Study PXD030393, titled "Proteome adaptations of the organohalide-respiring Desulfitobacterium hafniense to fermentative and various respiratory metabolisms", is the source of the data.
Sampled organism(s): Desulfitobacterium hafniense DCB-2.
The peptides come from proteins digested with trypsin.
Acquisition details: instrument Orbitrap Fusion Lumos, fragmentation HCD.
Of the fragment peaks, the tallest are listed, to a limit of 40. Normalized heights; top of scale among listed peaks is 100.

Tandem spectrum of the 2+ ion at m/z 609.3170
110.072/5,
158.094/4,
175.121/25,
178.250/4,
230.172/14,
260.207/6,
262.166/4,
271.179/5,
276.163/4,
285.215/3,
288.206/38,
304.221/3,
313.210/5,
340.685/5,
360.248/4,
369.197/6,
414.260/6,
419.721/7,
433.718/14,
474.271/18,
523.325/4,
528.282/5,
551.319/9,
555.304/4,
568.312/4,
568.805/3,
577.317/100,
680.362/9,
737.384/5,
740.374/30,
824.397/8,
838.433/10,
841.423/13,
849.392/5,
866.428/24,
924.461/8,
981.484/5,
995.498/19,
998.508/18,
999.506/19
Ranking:
1. [TMT6plex]-M[Oxidation]THEGEIR | 0.99
Molecular formula: C47[13C]4H85N14[15N]O17S; Calculated mass: 1216.6073 Da; Intensity explained: 65%; Backbone bonds with an ion: 5 of 7; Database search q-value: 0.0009; From protein: Metal dependent phosphohydrolase (Dhaf_3336, B8G2K4); Neutral mass: 1216.619 Da
Assignments: 577.317 (p-CH4SO^2), 288.206 (y2), 740.374 (y6), 175.121 (y1), 866.428 (b6-CH4SO), 474.271 (y4), 230.172 (cleaved tag), 841.423 (y7), 551.319 (b3-CH4SO), 680.362 (b4-CH4SO), 824.397 (y7-NH3), 414.260 (b2-CH4SO), 737.384 (b5-CH4SO), 110.072 (imm H), 271.179 (y2-NH3), 158.094 (y1-NH3)